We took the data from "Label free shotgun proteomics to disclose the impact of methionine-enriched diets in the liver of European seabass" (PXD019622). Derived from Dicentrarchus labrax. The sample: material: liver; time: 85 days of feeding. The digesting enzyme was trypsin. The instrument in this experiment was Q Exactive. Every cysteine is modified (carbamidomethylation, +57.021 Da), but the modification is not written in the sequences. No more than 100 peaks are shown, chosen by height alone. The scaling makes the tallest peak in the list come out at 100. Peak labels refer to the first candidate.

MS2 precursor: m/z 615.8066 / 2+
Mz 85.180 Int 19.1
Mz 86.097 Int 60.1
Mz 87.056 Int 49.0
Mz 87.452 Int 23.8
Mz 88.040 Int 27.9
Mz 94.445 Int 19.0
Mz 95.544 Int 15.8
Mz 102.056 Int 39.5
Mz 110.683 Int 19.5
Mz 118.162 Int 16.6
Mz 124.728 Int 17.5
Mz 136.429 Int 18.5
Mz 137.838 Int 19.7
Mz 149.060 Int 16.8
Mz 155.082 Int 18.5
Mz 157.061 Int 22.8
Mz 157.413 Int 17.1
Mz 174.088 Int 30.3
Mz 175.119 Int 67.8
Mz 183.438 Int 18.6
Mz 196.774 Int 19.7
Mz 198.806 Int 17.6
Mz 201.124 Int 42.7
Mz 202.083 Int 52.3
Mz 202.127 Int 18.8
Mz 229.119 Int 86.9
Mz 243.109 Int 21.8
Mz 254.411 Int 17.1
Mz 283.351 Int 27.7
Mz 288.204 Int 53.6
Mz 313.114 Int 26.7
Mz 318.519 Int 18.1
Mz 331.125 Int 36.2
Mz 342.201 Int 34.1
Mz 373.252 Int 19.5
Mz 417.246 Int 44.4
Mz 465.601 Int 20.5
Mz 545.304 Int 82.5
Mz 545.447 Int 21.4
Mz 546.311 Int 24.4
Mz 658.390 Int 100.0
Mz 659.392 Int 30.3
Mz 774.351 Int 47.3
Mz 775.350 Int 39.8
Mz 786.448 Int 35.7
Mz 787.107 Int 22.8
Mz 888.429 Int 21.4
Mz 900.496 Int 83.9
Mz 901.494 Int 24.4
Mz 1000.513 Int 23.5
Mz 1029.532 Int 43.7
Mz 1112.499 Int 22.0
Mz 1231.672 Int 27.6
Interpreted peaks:
175.119 → y1 +R
288.204 → y2 +L
417.246 → y3 +E
545.304 → y4 +Q
658.390 → y5 +I
786.448 → y6 +Q
900.496 → y7 +N
1029.532 → y8 +E
202.083 → b2 +NS
331.125 → b3 +E
313.114 → b3-18
87.056 → a1
174.088 → a2
243.109 → internal-NQ
86.097 → imm. L/I
102.056 → imm. E
546.311 → y4 M+1
659.392 → y5 M+1
901.494 → y7 M+1
Call: NSENQIQELR
Estimated probability: 99%
Modifications: none
Error: -1.1 ppm
Bond coverage: 8 of 9
Protein match: C1q domain-containing protein (LOC127363984, A0A8P4FZY9)
Position in protein: 64-73
Stretches of unproven order: N1-S2